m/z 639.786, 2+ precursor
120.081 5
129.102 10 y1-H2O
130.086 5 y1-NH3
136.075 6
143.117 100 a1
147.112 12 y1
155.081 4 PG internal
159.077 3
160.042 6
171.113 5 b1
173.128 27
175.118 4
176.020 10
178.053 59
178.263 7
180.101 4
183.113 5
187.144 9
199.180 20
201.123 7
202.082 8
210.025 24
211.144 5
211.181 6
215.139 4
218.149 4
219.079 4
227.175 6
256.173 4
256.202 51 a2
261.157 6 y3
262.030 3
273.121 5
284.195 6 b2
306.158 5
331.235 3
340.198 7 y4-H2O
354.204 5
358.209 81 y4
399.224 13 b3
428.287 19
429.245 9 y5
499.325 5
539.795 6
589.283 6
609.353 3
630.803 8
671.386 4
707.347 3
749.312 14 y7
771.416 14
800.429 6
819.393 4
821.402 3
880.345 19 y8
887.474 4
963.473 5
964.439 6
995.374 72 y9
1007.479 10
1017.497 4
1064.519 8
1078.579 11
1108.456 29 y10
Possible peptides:
1. (cam)-ILDMC(cam)C(cam)APGGK [0.85]
Mods: carbamidomethylation on the N-terminus, carbamidomethylation on C5 and carbamidomethylation on C6 | Elemental formula: C51H87N15O17S3 | Theoretical neutral mass: 1277.5567 Da | Matched intensity: 53% | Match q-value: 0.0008 | Species: Mus musculus | Stretches of unproven order: none

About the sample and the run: The sample was obtained from Mus musculus. Experimental condition: strain: EGFP-SSC cell line; material: spermatogonial stem cell lysate; treatment: H3S10ph peptide bait; time: 48 h differentiation co-culture; extract: biotin-streptavidin peptide pull-down, on-bead digest. Protease: trypsin. Acquisition instrument: Orbitrap Fusion Lumos. These are deconvoluted peaks, so an ion of higher charge, the precursor included, can appear at its 1+ m/z.